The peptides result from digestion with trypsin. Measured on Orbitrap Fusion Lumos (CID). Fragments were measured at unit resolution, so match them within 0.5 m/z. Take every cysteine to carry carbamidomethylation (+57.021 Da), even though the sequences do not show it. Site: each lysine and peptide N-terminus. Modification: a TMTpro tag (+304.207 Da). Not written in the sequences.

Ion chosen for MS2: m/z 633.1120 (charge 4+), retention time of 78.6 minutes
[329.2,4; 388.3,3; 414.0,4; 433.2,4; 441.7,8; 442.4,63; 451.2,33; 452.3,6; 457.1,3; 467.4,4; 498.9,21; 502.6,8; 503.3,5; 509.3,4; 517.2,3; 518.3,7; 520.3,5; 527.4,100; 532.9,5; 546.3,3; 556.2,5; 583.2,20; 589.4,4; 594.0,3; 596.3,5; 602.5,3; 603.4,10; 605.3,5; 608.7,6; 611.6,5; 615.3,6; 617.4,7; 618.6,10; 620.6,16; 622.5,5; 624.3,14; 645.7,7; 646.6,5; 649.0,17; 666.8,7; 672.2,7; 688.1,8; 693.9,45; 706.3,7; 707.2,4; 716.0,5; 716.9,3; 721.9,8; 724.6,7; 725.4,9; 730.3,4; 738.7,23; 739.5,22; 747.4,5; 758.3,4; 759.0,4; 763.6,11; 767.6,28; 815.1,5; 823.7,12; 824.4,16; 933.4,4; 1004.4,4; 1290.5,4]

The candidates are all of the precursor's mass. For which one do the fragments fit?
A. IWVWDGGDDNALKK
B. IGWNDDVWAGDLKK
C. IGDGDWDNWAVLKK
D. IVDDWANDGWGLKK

D, sequence IVDDWANDGWGLKK.

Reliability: secure, 99%
Peak labels: 442.4 = y2++, 451.2 = y1, 452.3 = y1 M+1, 498.9 = y3++, 517.2 = b2, 527.4 = y4++, 617.4 = b8++, 620.6 = y5++, 649.0 = y6++, 706.3 = y7++, 738.7 = b10++, 747.4 = b4, 763.6 = y8++, 767.6 = b11++, 823.7 = b12++, 933.4 = b5, 1004.4 = b6, 1290.5 = b9